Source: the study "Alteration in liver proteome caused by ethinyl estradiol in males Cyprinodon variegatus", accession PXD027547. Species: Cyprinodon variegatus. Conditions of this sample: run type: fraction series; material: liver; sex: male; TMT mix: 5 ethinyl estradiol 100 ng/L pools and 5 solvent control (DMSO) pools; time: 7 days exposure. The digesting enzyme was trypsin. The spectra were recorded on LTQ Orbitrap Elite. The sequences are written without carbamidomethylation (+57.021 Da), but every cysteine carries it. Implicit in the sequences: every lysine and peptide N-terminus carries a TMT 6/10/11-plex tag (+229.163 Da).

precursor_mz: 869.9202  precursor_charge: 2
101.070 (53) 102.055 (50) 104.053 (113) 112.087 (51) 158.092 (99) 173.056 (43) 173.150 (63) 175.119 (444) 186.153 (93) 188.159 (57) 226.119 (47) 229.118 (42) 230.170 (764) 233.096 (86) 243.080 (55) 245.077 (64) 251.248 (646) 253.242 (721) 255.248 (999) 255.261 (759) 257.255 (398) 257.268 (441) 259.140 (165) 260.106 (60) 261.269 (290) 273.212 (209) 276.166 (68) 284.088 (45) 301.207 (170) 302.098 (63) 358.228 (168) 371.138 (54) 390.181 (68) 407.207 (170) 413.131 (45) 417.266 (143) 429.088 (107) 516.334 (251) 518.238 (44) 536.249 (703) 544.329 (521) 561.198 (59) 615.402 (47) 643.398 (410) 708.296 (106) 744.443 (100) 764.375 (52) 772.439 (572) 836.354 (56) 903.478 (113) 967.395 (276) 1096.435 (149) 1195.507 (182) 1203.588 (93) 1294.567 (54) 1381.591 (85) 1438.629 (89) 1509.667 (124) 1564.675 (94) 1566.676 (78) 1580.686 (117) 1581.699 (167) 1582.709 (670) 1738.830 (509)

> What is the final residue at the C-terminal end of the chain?
It is arginine (R).

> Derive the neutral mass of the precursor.
1737.826 Da. Working: subtract the proton mass 1.00728 from the m/z, then multiply by 2.

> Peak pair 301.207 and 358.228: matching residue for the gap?
They sit 57.021 apart, and that matches glycine (G) (residue mass 57.021).

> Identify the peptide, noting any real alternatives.
AGSVVEMQGDEMTR (prob. 99%)

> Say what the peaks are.
175.12 y1 +R
276.17 y2 +T
407.21 y3 +M
536.25 y4 +E
708.30 y6 +GD
836.35 y7 +Q
967.40 y8 +M
1096.44 y9 +E
1195.51 y10 +V
1294.57 y11 +V
1438.63 y13 +GS
301.21 b1 +A
358.23 b2 +G
544.33 b4 +SV
643.40 b5 +V
772.44 b6 +E
903.48 b7 +M
1203.59 b10 +QGD
158.09 y1-NH3
259.14 y2-NH3
390.18 y3-NH3
518.24 y4-H2O
273.21 a1
417.27 a3
516.33 a4
615.40 a5
744.44 a6
1738.83 prec
284.09 int(GDE-H2O)
302.10 int(GDE)
101.07 immonium Q
102.06 immonium E
104.05 immonium M
112.09 immonium R-NH3
230.17 tag ion

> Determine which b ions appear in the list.
b1, b2, b4, b5, b6, b7 and b10.

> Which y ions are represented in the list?
y1, y2, y3, y4, y6, y7, y8, y9, y10, y11 and y13.